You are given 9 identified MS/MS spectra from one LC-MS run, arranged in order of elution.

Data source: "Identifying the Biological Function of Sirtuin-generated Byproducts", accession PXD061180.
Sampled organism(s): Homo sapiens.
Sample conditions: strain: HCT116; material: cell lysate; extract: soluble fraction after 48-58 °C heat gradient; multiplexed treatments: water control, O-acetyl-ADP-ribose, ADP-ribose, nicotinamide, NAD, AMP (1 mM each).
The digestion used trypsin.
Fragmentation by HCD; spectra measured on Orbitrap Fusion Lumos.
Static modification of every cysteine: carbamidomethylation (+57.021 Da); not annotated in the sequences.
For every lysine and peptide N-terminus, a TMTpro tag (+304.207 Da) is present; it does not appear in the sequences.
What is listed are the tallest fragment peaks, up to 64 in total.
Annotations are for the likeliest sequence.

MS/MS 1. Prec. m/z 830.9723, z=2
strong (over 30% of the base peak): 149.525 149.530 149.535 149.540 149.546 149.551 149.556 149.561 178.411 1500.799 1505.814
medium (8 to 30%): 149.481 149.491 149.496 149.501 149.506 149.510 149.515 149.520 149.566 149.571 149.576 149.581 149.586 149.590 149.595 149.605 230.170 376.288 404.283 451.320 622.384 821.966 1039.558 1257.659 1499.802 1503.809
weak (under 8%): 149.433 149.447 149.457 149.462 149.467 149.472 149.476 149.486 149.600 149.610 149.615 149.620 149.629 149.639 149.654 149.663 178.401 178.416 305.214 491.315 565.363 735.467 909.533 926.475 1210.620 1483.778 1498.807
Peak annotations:
tag ion	305.21
a1	376.29
b1	404.28
y1	451.32
b2	491.32
y2	565.36
y3	622.38
y4	735.47
precursor-H2O²⁺	821.97
y6	909.53
b7	926.48
b8	1039.56
b10	1210.62
y10	1257.66
Rank 1: VSSSSSSLGNK
Assignment confidence: fairly high
Mods: only the fixed ones | Observed mass: 1659.930 Da | Residues the ladder does not order: none

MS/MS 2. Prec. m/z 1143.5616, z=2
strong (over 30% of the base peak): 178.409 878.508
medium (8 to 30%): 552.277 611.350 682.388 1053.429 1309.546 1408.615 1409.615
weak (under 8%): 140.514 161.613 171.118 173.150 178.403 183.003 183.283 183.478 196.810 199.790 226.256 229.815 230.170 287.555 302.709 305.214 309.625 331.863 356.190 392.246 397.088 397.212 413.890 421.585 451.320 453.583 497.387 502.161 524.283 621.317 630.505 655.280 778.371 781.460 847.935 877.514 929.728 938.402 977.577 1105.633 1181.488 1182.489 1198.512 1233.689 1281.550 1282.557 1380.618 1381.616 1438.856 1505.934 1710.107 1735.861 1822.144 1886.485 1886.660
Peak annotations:
tag ion	305.21
internal-QQV	356.19
b1	392.25
y1	451.32
internal-PECD	502.16
a2	524.28
b2	552.28
y2	611.35
y3	682.39
b4	778.37
y4	781.46
y5	878.51
b5	938.40
y6	977.58
b6	1053.43
y7	1105.63
b7	1181.49
b7 13C	1182.49
y8	1233.69
a8	1281.55
a8 13C	1282.56
b8	1309.55
a9	1380.62
a9 13C	1381.62
b9	1408.62
b9 13C	1409.62
Rank 1: SCPECDQQVPVACK
Assignment confidence: high
Mods: only the fixed ones | Observed mass: 2285.109 Da | Residues the ladder does not order: P3-E4

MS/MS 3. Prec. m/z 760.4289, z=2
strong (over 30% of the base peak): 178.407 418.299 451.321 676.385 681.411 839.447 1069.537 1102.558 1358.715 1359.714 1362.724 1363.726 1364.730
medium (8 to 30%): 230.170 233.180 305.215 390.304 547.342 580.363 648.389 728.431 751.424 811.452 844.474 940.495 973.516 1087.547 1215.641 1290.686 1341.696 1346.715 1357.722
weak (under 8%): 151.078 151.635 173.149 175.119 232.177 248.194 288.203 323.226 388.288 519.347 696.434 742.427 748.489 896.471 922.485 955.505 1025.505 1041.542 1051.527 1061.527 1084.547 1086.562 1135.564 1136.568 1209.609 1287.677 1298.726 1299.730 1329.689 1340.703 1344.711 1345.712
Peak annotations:
tag ion	305.22
a1	390.30
b1	418.30
y1	451.32
a2	519.35
b2	547.34
y2	580.36
a3	648.39
b3	676.39
y3	681.41
precursor-H2O²⁺	751.42
a4	811.45
b4	839.45
y4	844.47
b5-H2O	922.49
b5	940.50
y5-H2O	955.51
y5	973.52
a6	1041.54
b6-H2O	1051.53
b6	1069.54
y6-H2O	1084.55
y6	1102.56
Rank 1: LEEYTEK
Assignment confidence: high
Mods: only the fixed ones | Observed mass: 1518.843 Da | Residues the ladder does not order: none

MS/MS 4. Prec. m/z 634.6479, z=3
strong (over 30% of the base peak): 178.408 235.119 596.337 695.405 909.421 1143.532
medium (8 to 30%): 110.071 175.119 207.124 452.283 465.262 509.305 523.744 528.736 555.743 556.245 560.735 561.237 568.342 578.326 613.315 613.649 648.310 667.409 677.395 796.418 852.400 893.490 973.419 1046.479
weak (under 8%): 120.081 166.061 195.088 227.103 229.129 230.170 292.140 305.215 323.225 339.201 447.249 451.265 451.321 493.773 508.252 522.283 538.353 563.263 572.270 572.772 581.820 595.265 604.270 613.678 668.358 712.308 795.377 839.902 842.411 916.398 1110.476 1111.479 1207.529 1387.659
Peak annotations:
immonium H	110.07
immonium F	120.08
y1	175.12
internal-HG	195.09
internal-PH-CO	207.12
internal-PH	235.12
internal-PHG	292.14
tag ion	305.22
b1	452.28
b6²⁺	465.26
b7²⁺	493.77
y4	508.25
b2	509.31
b8²⁺	522.28
y10-CH4SO²⁺	523.74
y10²⁺	555.74
y10²⁺ 13C	556.25
a3	568.34
y11-CH4SO²⁺	572.27
y11-CH4SO²⁺ 13C	572.77
b3-H2O	578.33
y11-H2O²⁺	595.27
b3	596.34
y11²⁺	604.27
precursor-CH4SO³⁺	613.32
precursor-CH4SO³⁺ 13C	613.65
y6-CH4SO	648.31
a4	667.41
b4-H2O	677.40
b4	695.41
y6	712.31
y7-CH4SO	795.38
y8-CH4SO	852.40
y9-CH4SO	909.42
y8	916.40
y9	973.42
y10-CH4SO	1046.48
y10	1110.48
y10 13C	1111.48
y11-CH4SO	1143.53
y11	1207.53
Rank 1: FGSVPHGGFGM[+15.9949]GFER
Assignment confidence: high
Mods: oxidation on M11 | Observed mass: 1900.922 Da | Residues the ladder does not order: G10-M11, G12-E14

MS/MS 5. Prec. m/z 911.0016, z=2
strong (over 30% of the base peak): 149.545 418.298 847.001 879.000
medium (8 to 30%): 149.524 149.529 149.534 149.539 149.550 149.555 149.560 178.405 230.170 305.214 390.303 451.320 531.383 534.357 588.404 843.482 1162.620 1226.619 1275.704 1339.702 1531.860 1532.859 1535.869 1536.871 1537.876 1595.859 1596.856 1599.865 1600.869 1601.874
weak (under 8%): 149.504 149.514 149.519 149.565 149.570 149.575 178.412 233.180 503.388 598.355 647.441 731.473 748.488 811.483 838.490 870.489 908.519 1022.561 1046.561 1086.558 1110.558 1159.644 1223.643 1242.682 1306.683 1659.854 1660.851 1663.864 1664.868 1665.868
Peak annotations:
tag ion	305.21
a1	390.30
b1	418.30
y1	451.32
a2	503.39
b2	531.38
y2-CH4SO	534.36
b3	588.40
y2	598.36
y3-CH4SO	647.44
y4-CH4SO	748.49
precursor-CH4SO²⁺	879.00
y5-CH4SO	908.52
y6-CH4SO	1022.56
b7-CH4SO	1046.56
y6	1086.56
b7	1110.56
b8-CH4SO	1159.64
b8	1223.64
y8-CH4SO	1226.62
b9-CH4SO	1306.68
y9-CH4SO	1339.70
Rank 1: LIGM[+15.9949]NCTLM[+15.9949]K
Assignment confidence: fairly high
Mods: oxidation on M4 and oxidation on M9 | Observed mass: 1819.989 Da | Residues the ladder does not order: N5-T7

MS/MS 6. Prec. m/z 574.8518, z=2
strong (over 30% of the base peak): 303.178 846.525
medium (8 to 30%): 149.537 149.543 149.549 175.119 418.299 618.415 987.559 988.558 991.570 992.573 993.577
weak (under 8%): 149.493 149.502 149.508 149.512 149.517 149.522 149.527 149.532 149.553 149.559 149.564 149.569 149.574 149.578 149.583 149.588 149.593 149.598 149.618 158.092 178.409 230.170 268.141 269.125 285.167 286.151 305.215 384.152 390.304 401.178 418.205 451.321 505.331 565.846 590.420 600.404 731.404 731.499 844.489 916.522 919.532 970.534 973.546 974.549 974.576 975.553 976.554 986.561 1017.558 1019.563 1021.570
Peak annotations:
y1-NH3	158.09
y1	175.12
y2-H2O	285.17
y2-NH3	286.15
y2	303.18
tag ion	305.22
a1	390.30
y3-NH3	401.18
y3	418.21
b1	418.30
b2	505.33
precursor-H2O²⁺	565.85
a3	590.42
b3-H2O	600.40
b3	618.42
y6	731.40
b4	731.50
b5	846.53
b6	974.58
Rank 1: LSLLDQR
Assignment confidence: high
Mods: only the fixed ones | Observed mass: 1147.689 Da | Residues the ladder does not order: none

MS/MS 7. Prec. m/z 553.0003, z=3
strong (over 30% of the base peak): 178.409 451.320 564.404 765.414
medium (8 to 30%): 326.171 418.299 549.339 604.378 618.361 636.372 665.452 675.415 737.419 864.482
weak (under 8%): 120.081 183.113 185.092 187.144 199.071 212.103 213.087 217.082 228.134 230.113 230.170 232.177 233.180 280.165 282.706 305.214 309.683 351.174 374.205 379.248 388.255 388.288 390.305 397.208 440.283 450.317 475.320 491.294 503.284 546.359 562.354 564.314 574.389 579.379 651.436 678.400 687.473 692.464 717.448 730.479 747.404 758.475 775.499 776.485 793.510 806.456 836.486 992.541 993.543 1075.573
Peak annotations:
internal-SE-H2O	199.07
internal-QT-H2O	212.10
internal-SE	217.08
internal-VQ	228.13
internal-QT	230.11
y2²⁺	282.71
tag ion	305.21
y4-H2O²⁺	388.26
a1	390.31
b1	418.30
y1	451.32
b2	549.34
y2	564.40
b3-H2O	618.36
b3	636.37
y3	665.45
a4	737.42
b4-H2O	747.40
b4	765.41
y4-H2O	775.50
y4-NH3	776.49
y4	793.51
a5	836.49
b5	864.48
b6	992.54
b6 13C	993.54
b7-H2O	1075.57
Rank 1: LMSEVQTLK
Assignment confidence: high
Mods: only the fixed ones | Observed mass: 1655.979 Da | Residues the ladder does not order: none

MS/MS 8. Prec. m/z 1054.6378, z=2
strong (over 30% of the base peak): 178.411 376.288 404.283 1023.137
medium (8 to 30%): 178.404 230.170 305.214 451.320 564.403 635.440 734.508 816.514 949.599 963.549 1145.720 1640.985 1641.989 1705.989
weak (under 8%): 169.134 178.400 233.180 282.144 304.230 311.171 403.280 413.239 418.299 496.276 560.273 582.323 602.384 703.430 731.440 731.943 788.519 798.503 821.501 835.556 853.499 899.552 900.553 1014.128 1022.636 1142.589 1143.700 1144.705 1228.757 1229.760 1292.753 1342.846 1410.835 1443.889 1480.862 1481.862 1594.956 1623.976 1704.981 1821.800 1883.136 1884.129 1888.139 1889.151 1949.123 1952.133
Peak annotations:
tag ion	305.21
internal-PVN	311.17
a1	376.29
b1	404.28
internal-PTTL	413.24
y1	451.32
internal-PTTLM[+15.9949]	560.27
y2	564.40
internal-PVNTVA	582.32
b3	602.38
y3	635.44
b4	703.43
y4	734.51
a5	788.52
b5-H2O	798.50
b5	816.51
y5	835.56
b6-CH4SO	899.55
b6-CH4SO 13C	900.55
y6	949.60
b6	963.55
precursor-CH4SO²⁺	1022.64
y8	1145.72
y9-CH4SO	1228.76
y9	1292.75
b12-CH4SO	1480.86
b12-CH4SO 13C	1481.86
y13-CH4SO	1640.99
y13	1704.98
Rank 1: VPTTLM[+15.9949]PVNTVALK
Assignment confidence: high
Mods: oxidation on M6 | Observed mass: 2107.261 Da | Residues the ladder does not order: P2-T3, P7-V8

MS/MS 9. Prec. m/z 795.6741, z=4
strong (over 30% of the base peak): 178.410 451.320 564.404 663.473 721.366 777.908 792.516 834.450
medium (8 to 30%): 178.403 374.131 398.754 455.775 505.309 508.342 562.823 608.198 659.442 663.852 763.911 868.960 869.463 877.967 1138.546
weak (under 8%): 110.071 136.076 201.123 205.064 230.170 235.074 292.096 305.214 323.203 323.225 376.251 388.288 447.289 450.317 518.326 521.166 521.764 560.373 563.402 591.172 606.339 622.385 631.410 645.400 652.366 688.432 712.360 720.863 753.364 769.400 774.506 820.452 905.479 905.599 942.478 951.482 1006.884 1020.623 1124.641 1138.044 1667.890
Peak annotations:
immonium H	110.07
internal-IS	201.12
internal-M[+15.9949]G	205.06
internal-SM[+15.9949]	235.07
internal-SM[+15.9949]G	292.10
tag ion	305.21
internal-GSND	374.13
b1	376.25
b5²⁺	398.75
b2	447.29
y1	451.32
b6²⁺	455.78
b7²⁺	505.31
b3	560.37
b8²⁺	562.82
y2	564.40
b9²⁺	606.34
b4	659.44
y3	663.47
b10²⁺	663.85
b11-H2O²⁺	712.36
b11²⁺	721.37
b12-NH3²⁺	769.40
y4-H2O	774.51
b12²⁺	777.91
y4	792.52
b13²⁺	834.45
b14-H2O²⁺	868.96
b14-H2O²⁺ 13C	869.46
b14²⁺	877.97
y5	905.60
b15-H2O²⁺	942.48
b15²⁺	951.48
y6	1020.62
b8	1124.64
b19²⁺	1138.04
b19²⁺ 13C	1138.55
b13	1667.89
Rank 1: AAIVHNVDSDDLISM[+15.9949]GSNDIEVLK
Assignment confidence: high
Mods: oxidation on M15 | Observed mass: 3178.667 Da | Residues the ladder does not order: G16-N18